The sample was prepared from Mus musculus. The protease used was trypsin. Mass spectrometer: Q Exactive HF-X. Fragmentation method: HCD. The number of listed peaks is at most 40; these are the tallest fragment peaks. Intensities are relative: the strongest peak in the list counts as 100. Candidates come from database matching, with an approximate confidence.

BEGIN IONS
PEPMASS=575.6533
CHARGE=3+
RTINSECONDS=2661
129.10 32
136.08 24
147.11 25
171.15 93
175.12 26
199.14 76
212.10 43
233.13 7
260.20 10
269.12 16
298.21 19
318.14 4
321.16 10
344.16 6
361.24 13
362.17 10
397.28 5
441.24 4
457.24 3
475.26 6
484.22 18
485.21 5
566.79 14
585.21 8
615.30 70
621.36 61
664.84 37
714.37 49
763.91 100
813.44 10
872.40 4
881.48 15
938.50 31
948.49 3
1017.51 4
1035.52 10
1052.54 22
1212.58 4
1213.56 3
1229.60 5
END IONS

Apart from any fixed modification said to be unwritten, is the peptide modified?
No reportable modification.

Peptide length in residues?
Residue count: 14.

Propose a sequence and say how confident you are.
1) VVVVVPNEEDWKRR (0.99)

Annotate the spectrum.
mz,ion
171.15,a2
175.12,y1
199.14,b2
212.10,int PN
298.21,b3
397.28,b4
615.30,y9++
664.84,y10++
714.37,y11++
763.91,y12++
813.44,y13++
1212.58,y9-NH3
1229.60,y9

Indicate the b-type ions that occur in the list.
b2, b3 and b4.

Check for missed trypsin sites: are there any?
2 found, after K12 and R13.

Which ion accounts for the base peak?
The peak at m/z 763.91 is y12++: the last 12 residues (VVVPNEEDWKRR), charge 2+.

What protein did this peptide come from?
Heterogeneous nuclear ribonucleoprotein U-like protein 2 (Hnrnpul2, Q00PI9), residues 557 to 570.